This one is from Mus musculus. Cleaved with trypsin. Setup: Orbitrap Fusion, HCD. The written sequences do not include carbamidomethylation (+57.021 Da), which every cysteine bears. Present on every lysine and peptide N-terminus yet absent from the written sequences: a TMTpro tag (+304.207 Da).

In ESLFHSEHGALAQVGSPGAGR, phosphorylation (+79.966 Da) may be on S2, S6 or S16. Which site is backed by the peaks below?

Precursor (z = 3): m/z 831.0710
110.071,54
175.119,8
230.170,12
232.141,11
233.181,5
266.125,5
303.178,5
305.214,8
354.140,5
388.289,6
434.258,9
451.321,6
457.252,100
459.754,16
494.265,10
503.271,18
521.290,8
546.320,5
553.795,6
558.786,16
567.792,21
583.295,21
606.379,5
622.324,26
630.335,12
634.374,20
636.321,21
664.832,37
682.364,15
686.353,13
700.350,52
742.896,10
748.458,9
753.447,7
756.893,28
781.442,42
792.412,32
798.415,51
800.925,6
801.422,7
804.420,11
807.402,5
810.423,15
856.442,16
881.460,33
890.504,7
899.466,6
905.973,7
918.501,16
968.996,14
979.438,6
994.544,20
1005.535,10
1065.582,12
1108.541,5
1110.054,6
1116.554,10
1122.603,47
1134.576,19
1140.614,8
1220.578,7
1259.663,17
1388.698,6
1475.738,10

b9++ at 664.832, b10++ at 700.350 and b12++ at 792.412: consistent with S16, not with S6. Localization to S16 is in line with b9++ at 664.832, b10++ at 700.350 and b4 at 781.442; localization to S2 is not. The site is S16, and the peptide is written ESLFHSEHGALAQVGS(ph)PGAGR.

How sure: 99%
Ions assigned: 110.071 (imm H), 175.119 (y1), 232.141 (y2), 266.125 (internal-HGA), 303.178 (y3), 305.214 (tag ion), 354.140 (internal-HSE), 434.258 (b1), 457.252 (y5), 459.754 (b5++), 494.265 (b6-H2O++), 503.271 (b6++), 521.290 (b2), 558.786 (b7-H2O++), 567.792 (b7++), 583.295 (y7-H3PO4), 606.379 (a3), 630.335 (y14-H3PO4++), 634.374 (b3), 636.321 (b8++), 664.832 (b9++), 682.364 (y8-H3PO4), 700.350 (b10++), 753.447 (a4), 756.893 (b11++), 781.442 (b4), 792.412 (b12++), 798.415 (p-H3PO4+++), 810.423 (y9-H3PO4), 856.442 (b13++), 881.460 (y10-H3PO4), 890.504 (a5), 905.973 (b14++), 918.501 (b5), 968.996 (b16-H3PO4++), 979.438 (y10), 994.544 (y11-H3PO4), 1005.535 (b6), 1065.582 (y12-H3PO4), 1110.054 (b20-H3PO4++), 1122.603 (y13-H3PO4), 1134.576 (b7), 1220.578 (y13), 1259.663 (y14-H3PO4), 1388.698 (y15-H3PO4), 1475.738 (y16-H3PO4)